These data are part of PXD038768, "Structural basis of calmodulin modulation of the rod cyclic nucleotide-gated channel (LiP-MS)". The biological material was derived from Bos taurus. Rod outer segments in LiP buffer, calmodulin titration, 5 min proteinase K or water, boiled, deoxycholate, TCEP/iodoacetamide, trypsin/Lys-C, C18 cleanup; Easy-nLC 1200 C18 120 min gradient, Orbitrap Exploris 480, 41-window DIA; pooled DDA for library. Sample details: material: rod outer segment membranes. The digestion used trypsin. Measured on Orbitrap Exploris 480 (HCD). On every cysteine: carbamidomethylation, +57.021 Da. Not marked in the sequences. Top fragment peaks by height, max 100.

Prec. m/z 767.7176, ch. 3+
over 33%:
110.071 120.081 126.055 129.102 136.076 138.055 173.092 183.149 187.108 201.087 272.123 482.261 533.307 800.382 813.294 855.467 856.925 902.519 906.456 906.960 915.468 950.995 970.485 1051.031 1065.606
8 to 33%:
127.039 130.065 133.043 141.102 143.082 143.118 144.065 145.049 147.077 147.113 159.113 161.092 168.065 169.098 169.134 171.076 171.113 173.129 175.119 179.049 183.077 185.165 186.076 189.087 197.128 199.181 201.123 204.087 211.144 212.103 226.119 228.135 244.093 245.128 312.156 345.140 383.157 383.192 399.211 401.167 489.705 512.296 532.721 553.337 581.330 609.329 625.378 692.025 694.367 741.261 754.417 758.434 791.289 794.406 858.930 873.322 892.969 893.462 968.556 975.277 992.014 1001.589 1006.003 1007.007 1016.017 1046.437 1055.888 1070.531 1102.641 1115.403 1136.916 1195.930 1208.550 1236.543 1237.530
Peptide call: EAAEAIEAEGATAPLTELLHSR + a sodium ion in place of a proton (+21.982 Da) (site open)
ID confidence: fairly confident
Protein match: Catenin beta-1 (CTNNB1, Q0VCX4)
Protein positions: 626-647
Observed mass: 2300.131 Da
Peak annotations: 175.12 is y1, 399.21 is y3, 512.30 is y4, 625.38 is y5, 754.42 is y6, 855.47 is y7, 968.56 is y8, 1065.61 is y9, 533.31 is y9²⁺, 794.41 is y15²⁺, 858.93 is y16²⁺, 915.47 is y17²⁺, 951.00 is y18²⁺, 1051.03 is y20²⁺, 201.09 is b2, 272.12 is b3, 401.17 is b4, 1236.54 is b13, 245.13 is y2-NH3, 906.96 is y17-NH3²⁺, 1007.01 is y19-NH3²⁺, 183.08 is b2-H2O, 383.16 is b4-H2O, 1046.44 is b11-H2O, 173.09 is a2, 110.07 is H immonium